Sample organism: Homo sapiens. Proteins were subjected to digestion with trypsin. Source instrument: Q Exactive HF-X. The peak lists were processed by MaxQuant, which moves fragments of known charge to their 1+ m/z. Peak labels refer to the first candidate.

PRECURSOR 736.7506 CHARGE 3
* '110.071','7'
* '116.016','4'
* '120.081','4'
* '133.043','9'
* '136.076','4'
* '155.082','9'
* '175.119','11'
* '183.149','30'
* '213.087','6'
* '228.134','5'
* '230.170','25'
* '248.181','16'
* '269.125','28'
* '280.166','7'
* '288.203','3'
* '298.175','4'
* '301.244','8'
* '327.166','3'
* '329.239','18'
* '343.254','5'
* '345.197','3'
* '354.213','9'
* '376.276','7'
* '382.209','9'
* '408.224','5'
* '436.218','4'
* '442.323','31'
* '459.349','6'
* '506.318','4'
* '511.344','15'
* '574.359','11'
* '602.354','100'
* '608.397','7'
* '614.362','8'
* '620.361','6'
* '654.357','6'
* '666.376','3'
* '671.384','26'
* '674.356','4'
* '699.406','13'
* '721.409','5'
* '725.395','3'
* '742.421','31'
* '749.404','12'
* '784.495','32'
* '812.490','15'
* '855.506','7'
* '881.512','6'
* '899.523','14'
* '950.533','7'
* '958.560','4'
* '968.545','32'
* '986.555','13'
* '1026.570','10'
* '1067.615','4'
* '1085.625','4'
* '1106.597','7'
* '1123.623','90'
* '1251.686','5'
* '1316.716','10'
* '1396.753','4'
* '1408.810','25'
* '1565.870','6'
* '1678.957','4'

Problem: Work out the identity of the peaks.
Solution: 133.043 immonium C(cam); 155.082 int. PG; 175.119 y1; 228.134 int. NL; 230.170 cleaved tag; 269.125 int. PGN; 280.166 int. PIS-H2O; 288.203 y2; 298.175 int. PIS; 301.244 a1; 327.166 int. PTQ; 329.239 b1; 382.209 int. PGNL; 442.323 b2; 574.359 a3; 602.354 b3; 614.362 y5; 654.357 y6-NH3; 671.384 y6; 699.406 b4; 725.395 y7-NH3; 742.421 y7; 784.495 a5; 812.490 b5; 855.506 y8; 881.512 b6-H2O; 899.523 b6; 958.560 a7; 968.545 b7-H2O; 986.555 b7; 1026.570 y10; 1067.615 b8-H2O; 1085.625 b8; 1106.597 y11-NH3; 1123.623 y11; 1396.753 y14

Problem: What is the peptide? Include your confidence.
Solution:
1. (tmt)-VIC(cam)PISSVPGNLAGPTQLR	almost certain

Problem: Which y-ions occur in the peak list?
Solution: y1, y2, y5, y6, y7, y8, y10, y11 and y14.

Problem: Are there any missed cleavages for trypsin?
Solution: None present.

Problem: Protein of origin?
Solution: Desmoglein-3 (DSG3, P32926), residues 965 to 983.